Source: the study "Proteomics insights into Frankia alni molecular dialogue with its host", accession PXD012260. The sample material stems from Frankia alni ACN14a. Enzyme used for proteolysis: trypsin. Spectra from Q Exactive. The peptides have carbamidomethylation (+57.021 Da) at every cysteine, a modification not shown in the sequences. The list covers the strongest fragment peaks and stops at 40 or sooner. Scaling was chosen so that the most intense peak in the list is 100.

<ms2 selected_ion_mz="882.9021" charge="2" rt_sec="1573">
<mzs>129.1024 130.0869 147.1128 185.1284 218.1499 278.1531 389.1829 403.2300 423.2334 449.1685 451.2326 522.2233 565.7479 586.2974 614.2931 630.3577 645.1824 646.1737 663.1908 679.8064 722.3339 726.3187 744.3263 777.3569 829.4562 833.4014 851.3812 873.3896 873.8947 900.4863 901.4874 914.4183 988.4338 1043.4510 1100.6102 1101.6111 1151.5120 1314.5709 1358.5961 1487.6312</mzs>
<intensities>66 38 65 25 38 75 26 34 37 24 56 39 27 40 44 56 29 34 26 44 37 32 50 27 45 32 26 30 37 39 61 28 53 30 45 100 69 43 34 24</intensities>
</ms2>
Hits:
- IAEHYYHESIDEMK (99%)
Modifications: none | Molecular formula: C78H113N19O26S | Theoretical neutral mass: 1763.7825 Da | Mass error: +4.1 ppm | Explained intensity: 64% | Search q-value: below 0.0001 | Organism: Frankia alni | Measured neutral mass: 1763.790 Da
Annotated peaks:
  129.10 y1-18
  130.09 y1-17
  147.11 y1
  185.13 b2
  278.15 y2
  389.18 y3-18
  423.23 a4
  451.23 b4
  522.22 y4
  565.75 b9^2
  586.30 a5
  614.29 b5
  679.81 b11^2
  722.33 y6
  726.32 y11^2
  744.33 b12^2
  777.36 b6
  851.38 y7
  873.89 prec-18^2
  914.42 b7
  988.43 y8
  1043.45 b8
  1151.51 y9
  1314.57 y10
  1358.60 b11
  1487.63 b12